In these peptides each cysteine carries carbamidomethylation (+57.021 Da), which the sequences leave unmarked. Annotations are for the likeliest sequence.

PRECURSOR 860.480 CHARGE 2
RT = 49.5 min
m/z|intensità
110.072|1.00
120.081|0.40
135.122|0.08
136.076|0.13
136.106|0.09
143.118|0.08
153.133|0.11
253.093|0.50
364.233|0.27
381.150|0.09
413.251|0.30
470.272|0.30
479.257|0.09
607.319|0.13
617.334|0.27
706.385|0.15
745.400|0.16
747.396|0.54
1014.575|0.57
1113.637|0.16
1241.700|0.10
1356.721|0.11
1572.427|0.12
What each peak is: 110.072 [immonium H] | 120.081 [immonium F] | 135.122 [y1-H2O] | 136.076 [immonium Y] | 136.106 [y1-NH3] | 153.133 [y1] | 253.093 [internal HD] | 364.233 [b3] | 381.150 [internal HDQ] | 413.251 [y3] | 470.272 [y4] | 479.257 [b4] | 607.319 [b5] | 617.334 [y5] | 706.385 [b6] | 745.400 [y6] | 747.396 [y13 2+] | 1014.575 [y9] | 1113.637 [y10] | 1241.700 [y11] | 1356.721 [y12]
Sequence: LLHDQVGVIQFGPYK[+6.0201]
P(correct): 99%
Could also be: -
Formula: C75[13C]6H124N20O21
Explained intensity: 97%
Bond coverage: 10 of 14
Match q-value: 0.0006
Source protein: Coatomer subunit alpha (Copa, Q8CIE6)
Residues: 942-956
Measured neutral mass: 1718.945 Da
Order not shown by the fragments: G7-I9, P13-Y14

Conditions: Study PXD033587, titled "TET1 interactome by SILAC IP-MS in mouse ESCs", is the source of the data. The sample material stems from Mus musculus. Experimental condition: material: embryonic stem cells; silac mix: Tet1 FLAG IP (light) vs empty vector IP (heavy). Enzyme used for proteolysis: trypsin. The peptide ions were fragmented by HCD; the mass spectrometer was LTQ Orbitrap Velos.